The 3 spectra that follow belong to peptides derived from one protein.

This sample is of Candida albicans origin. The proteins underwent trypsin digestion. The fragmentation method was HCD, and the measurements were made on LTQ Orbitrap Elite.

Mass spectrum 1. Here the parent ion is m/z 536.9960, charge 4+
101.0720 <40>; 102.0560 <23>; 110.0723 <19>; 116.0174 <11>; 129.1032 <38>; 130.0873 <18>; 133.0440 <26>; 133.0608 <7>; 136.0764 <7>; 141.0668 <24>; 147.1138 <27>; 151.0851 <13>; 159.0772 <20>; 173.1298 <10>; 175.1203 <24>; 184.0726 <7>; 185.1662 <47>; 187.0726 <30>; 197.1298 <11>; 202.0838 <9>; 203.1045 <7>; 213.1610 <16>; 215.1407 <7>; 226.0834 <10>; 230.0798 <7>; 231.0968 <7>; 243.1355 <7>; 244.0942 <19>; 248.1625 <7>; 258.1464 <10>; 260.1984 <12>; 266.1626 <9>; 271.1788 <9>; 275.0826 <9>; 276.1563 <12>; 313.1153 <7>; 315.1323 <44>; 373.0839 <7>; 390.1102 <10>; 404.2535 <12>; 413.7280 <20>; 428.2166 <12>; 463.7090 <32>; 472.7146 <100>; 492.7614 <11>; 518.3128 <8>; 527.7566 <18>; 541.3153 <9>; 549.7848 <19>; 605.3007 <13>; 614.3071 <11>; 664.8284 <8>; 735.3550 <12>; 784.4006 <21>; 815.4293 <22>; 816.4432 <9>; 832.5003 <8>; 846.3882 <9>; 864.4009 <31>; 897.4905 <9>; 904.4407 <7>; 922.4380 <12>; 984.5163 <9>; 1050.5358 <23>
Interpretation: ADQLC[Carbamidomethyl]NDTENSLNEHKEK
How sure: 99%
Peak annotations:
| m/z | ion |
|---|---|
| 315.1323 | b3 |
| 101.0720 | Q immonium |
| 129.1032 | y1-H2O |
| 187.0726 | b2 |
| 147.1138 | y1 |
| 133.0440 | C(cam) immonium |
| 102.0560 | E immonium |
| 784.4006 | y6 |
| 159.0772 | a2 |
| 549.7848 | y9 2+ |
| 110.0723 | H immonium |
| 130.0873 | y1-NH3 |
| 605.3007 | y10-H2O 2+ |
| 404.2535 | y3 |
| 428.2166 | b4 |
| 276.1563 | y2 |
| 492.7614 | y8 2+ |
| 614.3071 | y10 2+ |
| 390.1102 | internal C[Carbamidomethyl]ND |
| 258.1464 | y2-H2O |
| 984.5163 | y8 |
| 541.3153 | y4 |
| 897.4905 | y7 |
| 664.8284 | y11 2+ |

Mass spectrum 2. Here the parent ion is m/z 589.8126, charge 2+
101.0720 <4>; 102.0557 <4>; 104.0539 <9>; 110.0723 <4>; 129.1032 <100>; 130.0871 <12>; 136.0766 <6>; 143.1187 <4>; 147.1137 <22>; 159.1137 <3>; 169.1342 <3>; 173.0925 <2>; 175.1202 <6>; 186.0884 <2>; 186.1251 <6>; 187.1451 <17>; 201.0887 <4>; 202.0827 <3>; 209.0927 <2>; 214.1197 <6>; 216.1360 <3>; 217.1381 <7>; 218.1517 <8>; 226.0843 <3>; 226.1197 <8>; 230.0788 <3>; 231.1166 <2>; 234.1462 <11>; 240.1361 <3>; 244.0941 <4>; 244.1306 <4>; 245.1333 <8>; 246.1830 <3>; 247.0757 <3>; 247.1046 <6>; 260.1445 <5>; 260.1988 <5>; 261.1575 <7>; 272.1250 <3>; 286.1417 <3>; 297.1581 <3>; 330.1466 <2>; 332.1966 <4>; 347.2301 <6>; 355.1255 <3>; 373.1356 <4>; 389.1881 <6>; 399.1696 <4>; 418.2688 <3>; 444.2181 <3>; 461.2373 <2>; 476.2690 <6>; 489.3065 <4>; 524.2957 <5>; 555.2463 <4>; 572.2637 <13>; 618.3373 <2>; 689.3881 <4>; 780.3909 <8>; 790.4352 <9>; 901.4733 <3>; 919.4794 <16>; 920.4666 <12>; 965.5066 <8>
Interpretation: MKETAEAALSK
How sure: 99%
Peak annotations:
| m/z | ion |
|---|---|
| 129.1032 | y1-H2O |
| 147.1137 | y1 |
| 919.4794 | y9 |
| 130.0871 | y1-NH3 |
| 234.1462 | y2 |
| 790.4352 | y8 |
| 104.0539 | M immonium |
| 389.1881 | b3 |
| 347.2301 | y3 |
| 260.1445 | b2 |
| 524.2957 | y10 2+ |
| 102.0557 | E immonium |
| 689.3881 | y7 |
| 489.3065 | y5 |
| 272.1250 | internal AEA |
| 418.2688 | y4 |
| 216.1360 | y2-H2O |
| 901.4733 | y9-H2O |

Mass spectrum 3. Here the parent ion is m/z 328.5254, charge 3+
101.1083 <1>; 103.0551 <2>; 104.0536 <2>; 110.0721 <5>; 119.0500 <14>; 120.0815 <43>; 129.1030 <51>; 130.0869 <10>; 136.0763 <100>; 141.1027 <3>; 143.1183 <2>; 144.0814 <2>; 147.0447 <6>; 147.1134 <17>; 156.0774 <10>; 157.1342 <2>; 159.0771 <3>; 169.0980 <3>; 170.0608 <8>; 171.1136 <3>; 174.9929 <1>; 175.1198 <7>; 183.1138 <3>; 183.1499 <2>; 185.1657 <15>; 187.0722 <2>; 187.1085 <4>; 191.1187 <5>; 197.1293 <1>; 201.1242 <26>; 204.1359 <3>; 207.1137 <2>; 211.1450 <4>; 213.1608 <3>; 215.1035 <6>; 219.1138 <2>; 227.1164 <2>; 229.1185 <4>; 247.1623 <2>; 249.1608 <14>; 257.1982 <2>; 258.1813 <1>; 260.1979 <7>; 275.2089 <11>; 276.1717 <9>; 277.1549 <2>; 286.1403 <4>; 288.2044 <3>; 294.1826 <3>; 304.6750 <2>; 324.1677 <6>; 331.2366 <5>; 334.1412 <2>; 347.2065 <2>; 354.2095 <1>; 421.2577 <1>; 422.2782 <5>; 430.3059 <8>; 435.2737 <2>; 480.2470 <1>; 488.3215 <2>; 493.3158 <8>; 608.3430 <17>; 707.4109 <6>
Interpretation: YIVDAFKK
How sure: 99%
Peak annotations:
| m/z | ion |
|---|---|
| 136.0763 | Y immonium |
| 129.1030 | y1-H2O |
| 120.0815 | F immonium |
| 608.3430 | y5 |
| 147.1134 | y1 |
| 185.1657 | internal IV-CO |
| 249.1608 | a2 |
| 275.2089 | y2 |
| 130.0869 | y1-NH3 |
| 276.1717 | internal FK |
| 493.3158 | y4 |
| 707.4109 | y6 |
| 215.1035 | internal VD |
| 422.2782 | y3 |
| 191.1187 | internal AF-CO |
| 286.1403 | internal VDA |
| 187.1085 | internal VD-CO |
| 213.1608 | internal IV |
| 159.0771 | internal DA-CO |
| 187.0722 | internal DA |
| 257.1982 | y2-H2O |
| 219.1138 | internal AF |
| 334.1412 | internal DAF |
| 347.2065 | internal AFK |
| 304.6750 | y5 2+ |
| 277.1549 | b2 |
| 247.1623 | y4 2+ |
| 354.2095 | y6 2+ |
| 101.1083 | K immonium |
| 258.1813 | y2-NH3 |

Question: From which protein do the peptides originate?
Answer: Heat shock protein SSC1, mitochondrial (SSC1, P83784).

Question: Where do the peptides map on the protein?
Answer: MKETAEAALSK (152-162), YIVDAFKK (263-270), ADQLCNDTENSLNEHKEK (563-580).

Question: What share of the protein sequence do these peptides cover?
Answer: 37 of 648 residues (6%).